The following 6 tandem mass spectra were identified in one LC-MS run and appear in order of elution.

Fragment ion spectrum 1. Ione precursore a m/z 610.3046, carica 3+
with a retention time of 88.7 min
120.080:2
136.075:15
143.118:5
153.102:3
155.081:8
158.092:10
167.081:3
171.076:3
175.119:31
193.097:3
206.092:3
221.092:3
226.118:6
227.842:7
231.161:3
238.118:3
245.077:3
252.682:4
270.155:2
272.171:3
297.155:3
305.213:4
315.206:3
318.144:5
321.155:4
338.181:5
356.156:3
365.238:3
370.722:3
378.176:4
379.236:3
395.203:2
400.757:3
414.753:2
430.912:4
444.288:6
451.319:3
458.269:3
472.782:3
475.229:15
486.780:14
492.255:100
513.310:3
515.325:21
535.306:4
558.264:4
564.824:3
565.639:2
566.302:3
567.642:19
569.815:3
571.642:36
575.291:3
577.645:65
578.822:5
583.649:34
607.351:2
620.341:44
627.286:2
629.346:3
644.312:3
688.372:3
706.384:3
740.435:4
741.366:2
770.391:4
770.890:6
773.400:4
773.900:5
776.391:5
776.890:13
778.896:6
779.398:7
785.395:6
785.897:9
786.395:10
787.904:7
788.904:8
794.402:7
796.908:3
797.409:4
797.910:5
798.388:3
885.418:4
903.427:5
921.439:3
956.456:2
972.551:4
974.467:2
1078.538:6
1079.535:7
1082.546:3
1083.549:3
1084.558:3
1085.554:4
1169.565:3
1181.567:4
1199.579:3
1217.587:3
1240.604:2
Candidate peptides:
1. (tmtpro)-RAPQASGPST(ph)PGYR: probable, 90%
2. (tmtpro)-RAPQASGPS(ph)TPGYR: outside chance, 10%
Molecular formula: C69[13C]7H123N22[15N]2O26P
Precursor error: -1.8 ppm
Intensity explained: 55%
Species: Homo sapiens
Order taken from the database: A2-P3
Fragment ions, taking the likeliest candidate: 175.119 (y1); 338.181 (y2); 395.203 (y3); 492.255 (y4); 231.161 (b1++); 315.206 (b3++); 379.236 (b4++); 414.753 (b5++); 458.269 (b6++); 972.551 (b7); 486.780 (b7++); 535.306 (b8++); 578.822 (b9++); 158.092 (y1-NH3); 321.155 (y2-NH3); 378.176 (y3-NH3); 475.229 (y4-NH3); 238.118 (y4-NH3++); 575.291 (y5-H3PO4); 903.427 (y9-H3PO4); 974.467 (y10-H3PO4); 1199.579 (y12-H3PO4); 515.325 (b2-NH3); 740.435 (b4-NH3); 370.722 (b4-NH3++); 569.815 (b9-H2O++); 620.341 (b10-H3PO4++); 577.645 (precursor-H3PO4+++); 155.081 (int GP); 193.097 (int GY-CO); 221.092 (int GY); 226.118 (int PQ); 297.155 (int APQ); 318.144 (int PGY); 136.075 (Y immonium); 305.213 (cleaved tag)

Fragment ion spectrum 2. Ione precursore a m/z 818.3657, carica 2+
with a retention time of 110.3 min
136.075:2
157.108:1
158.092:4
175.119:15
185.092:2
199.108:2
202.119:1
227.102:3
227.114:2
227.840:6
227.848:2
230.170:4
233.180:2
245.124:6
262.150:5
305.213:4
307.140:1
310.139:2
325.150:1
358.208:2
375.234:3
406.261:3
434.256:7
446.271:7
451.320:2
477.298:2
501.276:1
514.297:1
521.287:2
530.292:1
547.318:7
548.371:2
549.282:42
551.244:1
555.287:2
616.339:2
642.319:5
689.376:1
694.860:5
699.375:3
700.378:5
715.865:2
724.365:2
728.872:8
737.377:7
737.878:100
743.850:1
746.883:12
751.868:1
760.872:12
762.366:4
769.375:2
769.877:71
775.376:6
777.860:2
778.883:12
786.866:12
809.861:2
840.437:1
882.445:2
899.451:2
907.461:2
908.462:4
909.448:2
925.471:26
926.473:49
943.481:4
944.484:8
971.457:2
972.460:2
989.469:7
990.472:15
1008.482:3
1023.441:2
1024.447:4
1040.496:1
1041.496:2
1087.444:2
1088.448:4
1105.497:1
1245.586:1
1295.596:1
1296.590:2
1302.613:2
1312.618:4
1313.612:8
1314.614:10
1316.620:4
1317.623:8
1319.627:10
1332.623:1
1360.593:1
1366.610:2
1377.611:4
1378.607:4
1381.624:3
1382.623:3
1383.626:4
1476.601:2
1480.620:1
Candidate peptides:
1. (tmtpro)-EDPEM(ox)S(ph)TALSR: secure, 99%
Molecular formula: C57[13C]7H108N15[15N]2O28PS
Precursor error: -0.9 ppm
Intensity explained: 20%
Species: Homo sapiens
Order taken from the database: P3-E4, M5-S6
Fragment ions: 175.119 (y1); 262.150 (y2); 375.234 (y3); 446.271 (y4); 547.318 (y5); 1087.444 (y9); 434.256 (b1); 549.282 (b2); 775.376 (b4); 157.108 (y1-H2O); 158.092 (y1-NH3); 245.124 (y2-NH3); 358.208 (y3-NH3); 530.292 (y5-NH3); 616.339 (y6-H3PO4); 989.469 (y9-H3PO4); 1023.441 (y9-CH4SO); 406.261 (a1); 521.287 (a2); 769.375 (precursor-H3PO4++); 305.213 (cleaved tag)

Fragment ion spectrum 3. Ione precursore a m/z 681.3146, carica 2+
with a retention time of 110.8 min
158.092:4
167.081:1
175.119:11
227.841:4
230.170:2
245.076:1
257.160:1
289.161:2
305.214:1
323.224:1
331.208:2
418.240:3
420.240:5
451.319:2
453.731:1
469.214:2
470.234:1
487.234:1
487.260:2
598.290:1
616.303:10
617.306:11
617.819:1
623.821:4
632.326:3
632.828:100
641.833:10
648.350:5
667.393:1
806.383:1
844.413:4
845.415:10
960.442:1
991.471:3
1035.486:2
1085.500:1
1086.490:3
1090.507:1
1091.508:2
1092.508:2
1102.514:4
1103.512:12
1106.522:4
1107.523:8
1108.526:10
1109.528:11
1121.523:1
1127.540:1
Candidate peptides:
1. (tmtpro)-DLDES(ph)SGVR: probable, 95%
Molecular formula: C46[13C]7H90N13[15N]2O24P
Precursor error: -3.7 ppm
Intensity explained: 18%
Species: Homo sapiens
Order taken from the database: L2-D3, E4-S5, G7-V8
Fragment ions: 175.119 (y1); 331.208 (y3); 418.240 (y4); 420.240 (b1); 648.350 (b3); 158.092 (y1-NH3); 257.160 (y2-NH3); 487.260 (y5-H3PO4); 616.303 (y6-H3PO4); 844.413 (y8-H3PO4); 632.326 (precursor-H3PO4++); 305.214 (cleaved tag)

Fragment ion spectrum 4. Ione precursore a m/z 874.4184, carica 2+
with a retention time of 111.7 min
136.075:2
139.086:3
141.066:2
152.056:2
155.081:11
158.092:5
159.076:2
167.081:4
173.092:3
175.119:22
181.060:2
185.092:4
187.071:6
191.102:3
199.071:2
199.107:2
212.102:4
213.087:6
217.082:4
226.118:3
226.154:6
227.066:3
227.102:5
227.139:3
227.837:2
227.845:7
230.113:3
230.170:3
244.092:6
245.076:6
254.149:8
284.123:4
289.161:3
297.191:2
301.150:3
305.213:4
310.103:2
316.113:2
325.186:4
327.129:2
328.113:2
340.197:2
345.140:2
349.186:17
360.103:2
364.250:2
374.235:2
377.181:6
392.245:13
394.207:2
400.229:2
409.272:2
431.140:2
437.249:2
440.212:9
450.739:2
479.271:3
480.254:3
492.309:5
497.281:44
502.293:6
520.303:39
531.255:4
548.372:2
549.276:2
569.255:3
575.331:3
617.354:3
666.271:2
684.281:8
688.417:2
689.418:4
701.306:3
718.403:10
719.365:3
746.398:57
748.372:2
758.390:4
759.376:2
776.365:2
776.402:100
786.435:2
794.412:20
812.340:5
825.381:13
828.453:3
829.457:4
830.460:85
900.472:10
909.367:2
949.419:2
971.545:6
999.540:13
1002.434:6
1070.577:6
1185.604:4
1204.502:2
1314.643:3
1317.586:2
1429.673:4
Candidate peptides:
1. (tmtpro)-SQPEPGVADEDQTA: secure, 99%
Molecular formula: C66[13C]7H115N17[15N]2O30
Precursor error: -0.6 ppm
Intensity explained: 32%
Species: Homo sapiens
Order taken from the database: P5-G6, T13-A14
Fragment ions: 191.102 (y2); 1002.434 (y10); 392.245 (b1); 520.303 (b2); 617.354 (b3); 746.398 (b4); 900.472 (b6); 999.540 (b7); 1070.577 (b8); 1185.604 (b9); 1314.643 (b10); 1429.673 (b11); 173.092 (y2-H2O); 301.150 (y3-H2O); 502.293 (b2-H2O); 364.250 (a1); 492.309 (a2); 718.403 (a4); 971.545 (a7); 254.149 (int PGV); 284.123 (int EPG); 316.113 (int ADE); 325.186 (int PGVA); 327.129 (int DQT-H2O); 345.140 (int DQT); 360.103 (int DED); 431.140 (int ADED); 440.212 (int PGVAD); 569.255 (int PGVADE); 305.213 (cleaved tag)

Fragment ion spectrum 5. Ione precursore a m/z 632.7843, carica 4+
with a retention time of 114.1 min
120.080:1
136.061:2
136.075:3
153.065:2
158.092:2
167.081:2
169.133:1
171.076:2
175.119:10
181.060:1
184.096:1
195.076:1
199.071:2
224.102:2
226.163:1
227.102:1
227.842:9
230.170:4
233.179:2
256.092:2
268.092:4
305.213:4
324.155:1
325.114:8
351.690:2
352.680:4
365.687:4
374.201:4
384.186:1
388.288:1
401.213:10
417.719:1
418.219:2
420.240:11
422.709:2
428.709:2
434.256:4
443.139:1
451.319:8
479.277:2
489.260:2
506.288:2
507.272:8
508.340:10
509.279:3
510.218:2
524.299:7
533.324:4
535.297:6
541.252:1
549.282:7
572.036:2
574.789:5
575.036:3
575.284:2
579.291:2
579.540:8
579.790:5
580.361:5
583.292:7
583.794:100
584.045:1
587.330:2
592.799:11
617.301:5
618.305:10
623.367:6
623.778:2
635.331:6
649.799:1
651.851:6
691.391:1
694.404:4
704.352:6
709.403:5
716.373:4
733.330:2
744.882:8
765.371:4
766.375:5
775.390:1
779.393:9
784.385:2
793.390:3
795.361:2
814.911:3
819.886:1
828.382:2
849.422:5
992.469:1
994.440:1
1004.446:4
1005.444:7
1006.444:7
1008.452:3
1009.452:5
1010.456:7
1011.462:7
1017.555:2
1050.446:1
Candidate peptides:
1. (tmtpro)-DSQS(ph)AS(ph)GEERPPEADGK(tmtpro): secure, 99%
Molecular formula: C85[13C]14H162N24[15N]4O44P2
Precursor error: -1.8 ppm
Intensity explained: 25%
Species: Homo sapiens
Order taken from the database: S4-A5, P11-E13
Fragment ions: 451.319 (y1); 226.163 (y1++); 508.340 (y2); 623.367 (y3); 694.404 (y4); 1017.555 (y7); 509.279 (y7++); 587.330 (y8++); 651.851 (y9++); 716.373 (y10++); 744.882 (y11++); 828.382 (y12++); 420.240 (b1); 507.272 (b2); 635.331 (b3); 779.393 (y12-H3PO4++); 814.911 (y13-H3PO4++); 489.260 (b2-H2O); 618.305 (b3-NH3); 704.352 (b4-H3PO4); 775.390 (b5-H3PO4); 479.277 (a2); 324.155 (int PPE); 510.218 (int PPEAD); 305.213 (cleaved tag)

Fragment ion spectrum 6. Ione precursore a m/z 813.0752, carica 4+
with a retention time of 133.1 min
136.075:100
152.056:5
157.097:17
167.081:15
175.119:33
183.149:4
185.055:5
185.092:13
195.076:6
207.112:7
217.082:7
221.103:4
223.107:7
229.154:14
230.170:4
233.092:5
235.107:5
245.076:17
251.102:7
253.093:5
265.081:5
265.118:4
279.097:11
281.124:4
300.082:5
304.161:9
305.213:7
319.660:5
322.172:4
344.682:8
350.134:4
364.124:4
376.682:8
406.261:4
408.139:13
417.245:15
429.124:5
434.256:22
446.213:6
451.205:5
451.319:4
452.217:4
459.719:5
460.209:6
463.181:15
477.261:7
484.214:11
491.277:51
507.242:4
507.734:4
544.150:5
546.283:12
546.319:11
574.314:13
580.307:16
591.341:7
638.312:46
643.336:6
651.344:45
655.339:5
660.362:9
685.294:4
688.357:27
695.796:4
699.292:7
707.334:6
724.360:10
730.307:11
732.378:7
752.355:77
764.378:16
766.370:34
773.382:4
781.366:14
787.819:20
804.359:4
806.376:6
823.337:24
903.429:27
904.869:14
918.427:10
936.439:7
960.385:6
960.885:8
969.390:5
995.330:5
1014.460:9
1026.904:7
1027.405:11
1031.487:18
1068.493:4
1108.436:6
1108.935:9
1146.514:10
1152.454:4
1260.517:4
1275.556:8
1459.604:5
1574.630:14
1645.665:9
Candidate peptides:
1. (tmtpro)-EGM(ox)NPSYDEYADS(ph)DEDQHDAYLER: secure, 99%
Molecular formula: C126[13C]7H191N32[15N]2O57PS
Precursor error: -0.3 ppm
Intensity explained: 75%
Species: Homo sapiens
Order taken from the database: P5-S6, Y7-S13
Fragment ions: 175.119 (y1); 304.161 (y2); 417.245 (y3); 580.307 (y4); 651.344 (y5); 766.370 (y6); 903.429 (y7); 452.217 (y7++); 1031.487 (y8); 1146.514 (y9); 1275.556 (y10); 695.796 (y11++); 434.256 (b1); 491.277 (b2); 638.312 (b3); 752.355 (b4); 936.439 (b6); 1014.460 (y8-NH3); 507.242 (y8-H2O++); 507.734 (y8-NH3++); 1459.604 (y12-H3PO4); 730.307 (y12-H3PO4++); 1574.630 (y13-H3PO4); 787.819 (y13-H3PO4++); 1645.665 (y14-H3PO4); 823.337 (y14-H3PO4++); 904.869 (y15-H3PO4++); 969.390 (y16-H3PO4++); 1026.904 (y17-H3PO4++); 1108.436 (y18-H3PO4++); 574.314 (b3-CH4SO); 688.357 (b4-CH4SO); 918.427 (b6-H2O); 406.261 (a1); 724.360 (a4); 157.097 (int PS-CO); 167.081 (int PS-H2O); 185.092 (int PS); 207.112 (int YA-CO); 217.082 (int DE-CO); 223.107 (int SY-CO); 233.092 (int SY-H2O); 235.107 (int YA); 245.076 (int DE); 251.102 (int SY); 253.093 (int HD); 279.097 (int YD); 350.134 (int YAD); 408.139 (int YDE); 463.181 (int PSYD); 136.075 (Y immonium); 305.213 (cleaved tag); 1027.405 (y17-H3PO4++ isotope); 1108.935 (y18-H3PO4++ isotope)

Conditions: Origin (species): Homo sapiens. Conditions of this sample: method: TMTpro 18-plex, Orbitrap HCD MS2. Protein digestion was performed with trypsin. How were the ions fragmented? By HCD.